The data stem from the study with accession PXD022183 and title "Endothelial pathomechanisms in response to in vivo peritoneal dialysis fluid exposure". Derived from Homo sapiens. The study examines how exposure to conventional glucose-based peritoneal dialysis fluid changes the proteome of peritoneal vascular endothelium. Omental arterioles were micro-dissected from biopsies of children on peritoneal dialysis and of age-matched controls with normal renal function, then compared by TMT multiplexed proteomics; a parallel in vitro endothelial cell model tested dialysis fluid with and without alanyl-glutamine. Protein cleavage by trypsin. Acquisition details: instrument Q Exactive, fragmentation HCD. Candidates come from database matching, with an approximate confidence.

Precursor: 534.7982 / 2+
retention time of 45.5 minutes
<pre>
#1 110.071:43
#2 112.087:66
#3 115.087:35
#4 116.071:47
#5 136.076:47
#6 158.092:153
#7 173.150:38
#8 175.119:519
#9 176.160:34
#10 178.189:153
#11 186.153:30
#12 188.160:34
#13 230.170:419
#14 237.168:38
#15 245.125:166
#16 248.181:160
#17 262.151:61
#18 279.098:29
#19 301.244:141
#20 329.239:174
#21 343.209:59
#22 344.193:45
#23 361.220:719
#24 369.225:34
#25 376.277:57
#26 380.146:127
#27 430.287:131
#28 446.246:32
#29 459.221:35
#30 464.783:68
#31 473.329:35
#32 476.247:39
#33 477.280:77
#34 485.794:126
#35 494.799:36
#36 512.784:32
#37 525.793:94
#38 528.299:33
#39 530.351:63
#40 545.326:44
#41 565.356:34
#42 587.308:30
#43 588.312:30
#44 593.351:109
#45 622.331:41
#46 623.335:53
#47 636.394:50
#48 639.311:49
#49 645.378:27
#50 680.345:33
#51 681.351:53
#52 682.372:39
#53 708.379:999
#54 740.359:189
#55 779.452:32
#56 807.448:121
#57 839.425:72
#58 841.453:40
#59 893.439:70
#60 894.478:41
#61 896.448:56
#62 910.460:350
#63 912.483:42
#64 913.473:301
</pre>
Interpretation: [TMT6plex]-VTYDVSR, confident
Mods: a TMT 6/10/11-plex tag on the N-terminus
Share of listed intensity explained: 64%
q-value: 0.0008
Order taken from the database: none
Annotation: {"immonium R-NH3": 112.087, "immonium Y": 136.076, "y1-NH3": 158.092, "y1": 175.119, "tag ion": 230.170, "y2-NH3": 245.125, "y2": 262.151, "int(YD)": 279.098, "a1": 301.244, "b1": 329.239, "y3-H2O": 343.209, "y3-NH3": 344.193, "y3": 361.220, "int(TYD)": 380.146, "b2": 430.287, "y4-NH3": 459.221, "y4": 476.247, "precursor-H2O++": 525.793, "a3": 565.356, "b3": 593.351, "y5": 639.311, "b4": 708.379, "y6": 740.359, "a5": 779.452, "b5": 807.448, "b6": 894.478}